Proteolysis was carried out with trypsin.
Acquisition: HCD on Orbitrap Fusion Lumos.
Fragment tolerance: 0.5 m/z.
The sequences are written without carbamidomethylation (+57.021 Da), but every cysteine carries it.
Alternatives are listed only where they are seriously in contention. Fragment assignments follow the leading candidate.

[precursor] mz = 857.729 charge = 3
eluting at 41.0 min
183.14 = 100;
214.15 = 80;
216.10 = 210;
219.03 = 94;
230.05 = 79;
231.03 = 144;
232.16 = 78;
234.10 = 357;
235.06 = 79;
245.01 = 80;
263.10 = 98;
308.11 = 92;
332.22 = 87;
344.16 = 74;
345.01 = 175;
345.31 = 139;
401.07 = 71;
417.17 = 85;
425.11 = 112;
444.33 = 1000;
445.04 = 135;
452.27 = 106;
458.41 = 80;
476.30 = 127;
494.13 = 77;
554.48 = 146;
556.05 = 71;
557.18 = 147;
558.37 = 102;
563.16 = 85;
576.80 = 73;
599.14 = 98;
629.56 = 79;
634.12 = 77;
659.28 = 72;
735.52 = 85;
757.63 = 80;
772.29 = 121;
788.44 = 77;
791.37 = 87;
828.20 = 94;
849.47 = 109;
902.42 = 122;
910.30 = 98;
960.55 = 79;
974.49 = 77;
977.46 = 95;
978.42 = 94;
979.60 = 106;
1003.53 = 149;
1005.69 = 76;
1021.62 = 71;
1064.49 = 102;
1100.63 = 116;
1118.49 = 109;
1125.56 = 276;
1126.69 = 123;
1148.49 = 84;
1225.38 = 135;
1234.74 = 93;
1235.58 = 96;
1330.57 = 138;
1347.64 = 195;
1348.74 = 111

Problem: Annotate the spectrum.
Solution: 234.10 (y2+ +SK), 444.33 (y4+ +PI), 902.42 (y8+), 1003.53 (y9+ +T), 1118.49 (y10+ +D), 1347.64 (y12+ +ND), 216.10 (b2+ +SK), 344.16 (b3+ +K), 458.41 (b5+ +GG), 849.47 (b8+ +EFD), 1125.56 (b10+ +EF), 634.12 (b17+++), 1064.49 (b19++ +DL), 1330.57 (y12-NH3+), 788.44 (y14-H2O++), 960.55 (b9-H2O+), 1126.69 (b10+ isotope), 1348.74 (y12+ isotope)

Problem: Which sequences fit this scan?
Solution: SKKGGEFDEFVNDDTDDDLPISK (very strong)

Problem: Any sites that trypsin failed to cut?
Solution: Cleavage did not occur after K2 and K3; the total is 2.

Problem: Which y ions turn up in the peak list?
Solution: y2, y4, y8, y9, y10 and y12.

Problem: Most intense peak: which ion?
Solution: m/z 444.33 is y4+: the last 4 residues (PISK), charge 1+.